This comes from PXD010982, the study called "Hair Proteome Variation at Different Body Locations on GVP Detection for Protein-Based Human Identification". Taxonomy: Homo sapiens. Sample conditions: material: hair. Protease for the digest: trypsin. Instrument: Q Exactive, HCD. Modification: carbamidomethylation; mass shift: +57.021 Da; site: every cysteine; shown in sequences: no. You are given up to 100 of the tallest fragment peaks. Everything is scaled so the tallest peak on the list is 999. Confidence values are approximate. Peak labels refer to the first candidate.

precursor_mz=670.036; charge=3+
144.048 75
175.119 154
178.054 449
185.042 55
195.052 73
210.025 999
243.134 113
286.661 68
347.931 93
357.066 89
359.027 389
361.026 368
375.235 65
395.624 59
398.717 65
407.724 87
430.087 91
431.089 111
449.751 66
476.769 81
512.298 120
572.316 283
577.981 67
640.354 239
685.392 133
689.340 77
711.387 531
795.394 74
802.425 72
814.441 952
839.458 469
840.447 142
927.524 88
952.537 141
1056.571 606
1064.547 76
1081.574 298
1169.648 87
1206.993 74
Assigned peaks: 175.12 [y1 +R]; 375.24 [y3 +SL]; 512.30 [y4 +H]; 640.35 [y5 +Q]; 711.39 [y6 +A]; 839.46 [y7 +Q]; 952.54 [y8 +L]; 476.77 [y8^2+]; 1081.57 [y9 +E]; 572.32 [b5]; 286.66 [b5^2+]; 685.39 [b6 +L]; 814.44 [b7 +E]; 407.72 [b7^2+]; 927.52 [b8 +I]; 1056.57 [b9 +E]; 1169.65 [b10 +L]; 1064.55 [y9-17]; 398.72 [b7-18^2+]; 243.13 [LE internal]
Candidate: RTVNTLEIELQAQHSLR (confidence 0.99)
PTMs: none
Matched intensity: 58%
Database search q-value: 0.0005
Observed mass: 2007.086 Da